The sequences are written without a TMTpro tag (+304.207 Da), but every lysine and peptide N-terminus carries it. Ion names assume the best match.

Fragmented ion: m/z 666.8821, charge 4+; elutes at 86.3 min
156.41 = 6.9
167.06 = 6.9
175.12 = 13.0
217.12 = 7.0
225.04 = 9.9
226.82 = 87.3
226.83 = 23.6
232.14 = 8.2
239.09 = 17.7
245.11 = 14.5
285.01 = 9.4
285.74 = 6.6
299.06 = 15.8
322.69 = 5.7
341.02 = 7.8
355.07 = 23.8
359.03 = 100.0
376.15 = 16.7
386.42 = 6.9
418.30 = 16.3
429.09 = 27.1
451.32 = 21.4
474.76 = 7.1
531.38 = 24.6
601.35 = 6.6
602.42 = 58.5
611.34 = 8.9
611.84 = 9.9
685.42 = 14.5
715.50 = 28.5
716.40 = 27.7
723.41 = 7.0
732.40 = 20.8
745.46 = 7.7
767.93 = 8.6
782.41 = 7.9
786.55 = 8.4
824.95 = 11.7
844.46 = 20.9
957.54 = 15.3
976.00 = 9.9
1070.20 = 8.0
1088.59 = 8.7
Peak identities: 175.12 is y1 +R | 232.14 is y2 +G | 611.34 is y8^2+ | 732.40 is y10^2+ +EL | 767.93 is y11^2+ +A | 824.95 is y12^2+ +N | 418.30 is b1 +I | 531.38 is b2 +L | 602.42 is b3 +A | 715.50 is b4 +L | 786.55 is b5 +A | 611.84 is y8^2+ 13C
Interpretation: ILALAETNAELEKLDAEGR (firm, 99%)
Monoisotopic mass: 2663.4991 Da | Bonds covered: 11 of 18

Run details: Digestion: trypsin. MS used: Orbitrap Fusion Lumos.